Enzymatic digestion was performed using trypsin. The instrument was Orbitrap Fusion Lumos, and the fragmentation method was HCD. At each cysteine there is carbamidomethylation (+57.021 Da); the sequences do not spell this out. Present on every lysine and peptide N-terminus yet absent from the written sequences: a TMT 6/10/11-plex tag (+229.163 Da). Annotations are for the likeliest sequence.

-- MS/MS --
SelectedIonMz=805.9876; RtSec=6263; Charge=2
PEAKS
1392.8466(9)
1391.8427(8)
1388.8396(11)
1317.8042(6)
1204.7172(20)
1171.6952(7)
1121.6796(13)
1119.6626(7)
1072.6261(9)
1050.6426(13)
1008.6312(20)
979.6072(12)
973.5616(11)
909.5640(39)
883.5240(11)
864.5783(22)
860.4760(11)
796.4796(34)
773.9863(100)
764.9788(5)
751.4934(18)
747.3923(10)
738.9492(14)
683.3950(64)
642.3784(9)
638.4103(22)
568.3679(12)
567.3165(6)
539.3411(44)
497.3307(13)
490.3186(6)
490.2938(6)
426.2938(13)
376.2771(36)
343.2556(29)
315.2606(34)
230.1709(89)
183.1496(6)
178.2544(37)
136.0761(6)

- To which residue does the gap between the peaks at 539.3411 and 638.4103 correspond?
  Taking the difference yields 99.0692, in agreement with valine (V), residue mass 99.0684.

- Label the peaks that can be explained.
  imm(Y) (136.0761), intact tag (230.1709), a1 (315.2606), b1 (343.2556), y1 (376.2771), b2-CH4SO (426.2938), b2 (490.2938), b3-CH4SO (497.3307), y2 (539.3411), b4-CH4SO (568.3679), y3 (638.4103), b5-CH4SO (683.3950), b5 (747.3923), y4 (751.4934), precursor-CH4SO++ (773.9863), b6-CH4SO (796.4796), b6 (860.4760), y5 (864.5783), b7-CH4SO (909.5640), b7 (973.5616), y6 (979.6072), b8-CH4SO (1008.6312), y7 (1050.6426), b8 (1072.6261), y8 (1121.6796), b9-CH4SO (1171.6952), y9-CH4SO (1204.7172)

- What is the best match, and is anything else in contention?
  1) LM[Oxidation]AADILVYK: very high

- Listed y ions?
  y1, y2, y3, y4, y5, y6, y7 and y8.

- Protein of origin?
  Tryptophan--tRNA ligase (Dhaf_3426, B8FPL2), residues 135 to 144.

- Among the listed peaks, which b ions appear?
  b1, b2, b5, b6, b7 and b8.